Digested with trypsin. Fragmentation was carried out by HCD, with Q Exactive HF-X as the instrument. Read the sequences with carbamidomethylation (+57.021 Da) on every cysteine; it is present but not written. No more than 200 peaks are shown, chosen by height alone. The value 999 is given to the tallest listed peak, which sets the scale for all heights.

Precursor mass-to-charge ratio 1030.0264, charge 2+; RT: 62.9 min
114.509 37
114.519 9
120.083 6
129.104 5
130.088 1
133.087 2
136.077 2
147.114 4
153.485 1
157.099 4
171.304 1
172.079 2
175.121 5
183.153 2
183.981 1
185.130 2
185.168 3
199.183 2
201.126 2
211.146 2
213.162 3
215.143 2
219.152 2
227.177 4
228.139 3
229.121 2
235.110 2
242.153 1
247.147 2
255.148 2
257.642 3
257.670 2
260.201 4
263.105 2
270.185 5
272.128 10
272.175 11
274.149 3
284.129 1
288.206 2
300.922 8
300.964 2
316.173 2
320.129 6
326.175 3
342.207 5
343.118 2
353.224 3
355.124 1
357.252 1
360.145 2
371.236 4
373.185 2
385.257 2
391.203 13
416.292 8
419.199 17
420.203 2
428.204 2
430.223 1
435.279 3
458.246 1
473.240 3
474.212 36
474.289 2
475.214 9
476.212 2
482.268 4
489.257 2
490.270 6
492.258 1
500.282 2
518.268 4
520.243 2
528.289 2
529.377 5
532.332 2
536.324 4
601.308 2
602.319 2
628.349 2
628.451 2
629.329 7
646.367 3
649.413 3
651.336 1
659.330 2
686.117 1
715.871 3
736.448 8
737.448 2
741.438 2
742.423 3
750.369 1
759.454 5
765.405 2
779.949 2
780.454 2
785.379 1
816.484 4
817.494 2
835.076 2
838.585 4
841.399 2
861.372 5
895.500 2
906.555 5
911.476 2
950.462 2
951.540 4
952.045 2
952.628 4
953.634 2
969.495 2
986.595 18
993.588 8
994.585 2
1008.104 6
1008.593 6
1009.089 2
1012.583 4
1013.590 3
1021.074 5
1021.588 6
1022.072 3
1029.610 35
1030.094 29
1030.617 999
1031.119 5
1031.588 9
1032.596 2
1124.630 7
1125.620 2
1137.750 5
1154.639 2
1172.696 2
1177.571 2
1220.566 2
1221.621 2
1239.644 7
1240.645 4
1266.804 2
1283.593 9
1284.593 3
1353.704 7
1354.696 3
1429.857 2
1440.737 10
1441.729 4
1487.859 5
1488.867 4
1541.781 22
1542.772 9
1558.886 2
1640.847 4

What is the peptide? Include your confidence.
  VGDFVTSNDMSGLSLTFLR 99%

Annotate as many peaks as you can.
175.121 y1
288.206 y2
435.279 y3
536.324 y4
649.413 y5
736.448 y6
906.555 y8
993.588 y9
1124.630 y10
1353.704 y12
1440.737 y13
1541.781 y14
1640.847 y15
157.099 b2
272.128 b3
419.199 b4
518.268 b5
601.308 b6-H2O
129.104 a2
391.203 a4
490.270 a5
320.129 internal GDF
371.236 internal GLSL
120.083 F immonium
420.203 b4 M+1
737.448 y6 M+1
994.585 y9 M+1
1354.696 y12 M+1
1441.729 y13 M+1
1542.772 y14 M+1

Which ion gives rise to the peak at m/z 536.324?
Ion: y4. m/z: 536.324. Corresponds to the last 4 residues (TFLR), charge 1+.